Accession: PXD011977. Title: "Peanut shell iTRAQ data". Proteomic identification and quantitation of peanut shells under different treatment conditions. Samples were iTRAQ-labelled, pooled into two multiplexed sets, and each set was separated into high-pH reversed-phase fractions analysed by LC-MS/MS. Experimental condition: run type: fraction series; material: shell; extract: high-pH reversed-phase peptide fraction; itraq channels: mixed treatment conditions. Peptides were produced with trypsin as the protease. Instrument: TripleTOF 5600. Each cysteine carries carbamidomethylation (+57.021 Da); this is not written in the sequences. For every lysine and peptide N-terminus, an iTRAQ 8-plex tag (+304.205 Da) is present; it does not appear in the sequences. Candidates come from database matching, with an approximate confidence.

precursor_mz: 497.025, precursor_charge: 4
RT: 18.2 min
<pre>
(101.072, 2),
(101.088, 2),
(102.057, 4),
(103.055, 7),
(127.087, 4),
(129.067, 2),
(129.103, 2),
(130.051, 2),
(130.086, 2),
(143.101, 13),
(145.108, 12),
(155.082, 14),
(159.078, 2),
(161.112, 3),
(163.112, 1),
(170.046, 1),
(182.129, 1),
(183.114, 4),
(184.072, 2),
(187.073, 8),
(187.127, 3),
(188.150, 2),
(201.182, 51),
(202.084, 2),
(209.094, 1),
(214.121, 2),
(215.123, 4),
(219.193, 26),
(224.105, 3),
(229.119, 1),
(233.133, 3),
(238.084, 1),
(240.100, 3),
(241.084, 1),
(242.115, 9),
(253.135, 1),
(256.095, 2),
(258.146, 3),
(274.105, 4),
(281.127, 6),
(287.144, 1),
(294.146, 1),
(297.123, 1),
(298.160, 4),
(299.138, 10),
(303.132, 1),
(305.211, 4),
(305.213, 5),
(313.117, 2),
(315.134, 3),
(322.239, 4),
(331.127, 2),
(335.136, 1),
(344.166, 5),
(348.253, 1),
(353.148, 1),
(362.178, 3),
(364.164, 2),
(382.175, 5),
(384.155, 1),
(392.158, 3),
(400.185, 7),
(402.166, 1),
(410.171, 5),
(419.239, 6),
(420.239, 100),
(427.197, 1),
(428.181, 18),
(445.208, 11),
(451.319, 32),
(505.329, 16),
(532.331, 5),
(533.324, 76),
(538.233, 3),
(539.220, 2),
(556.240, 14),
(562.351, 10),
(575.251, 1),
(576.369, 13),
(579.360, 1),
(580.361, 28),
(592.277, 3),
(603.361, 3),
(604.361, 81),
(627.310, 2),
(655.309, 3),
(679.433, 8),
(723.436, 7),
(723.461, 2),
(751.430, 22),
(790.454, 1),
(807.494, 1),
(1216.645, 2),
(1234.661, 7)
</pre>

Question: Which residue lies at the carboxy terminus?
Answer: Lysine, written K.

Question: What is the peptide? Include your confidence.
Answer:
#1 DLAFPGSGEQVEK (99%)

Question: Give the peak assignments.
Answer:
101.072	Q immonium
102.057	E immonium
127.087	int(PG-CO)
155.082	int(PG)
159.078	int(GE-CO)
184.072	int(GSG-H2O)
187.073	int(GE)
202.084	int(GSG)
224.105	int(PGS-H2O)
229.119	int(VE)
242.115	int(PGS)
256.095	int(SGE-H2O)
274.105	int(SGE)
299.138	int(PGSG)
305.213	tag ion
331.127	int(GSGE)
420.239	b1+
428.181	int(PGSGE)
451.319	y1+
505.329	a2+
533.324	b2+
556.240	int(PGSGEQ)
562.351	y2-H2O+
576.369	a3+
580.361	y2+
604.361	b3+
679.433	y3+
723.436	a4+
751.430	b4+
807.494	y4+
1216.645	y9-H2O+
1234.661	y9+

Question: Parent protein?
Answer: Allergen Ara h 1, clone P17 (P43237), residues 555 to 567; it is shared, with other genes numbering 8.

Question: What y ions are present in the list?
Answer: y1, y2, y3, y4 and y9.

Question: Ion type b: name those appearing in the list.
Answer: b1, b2, b3 and b4.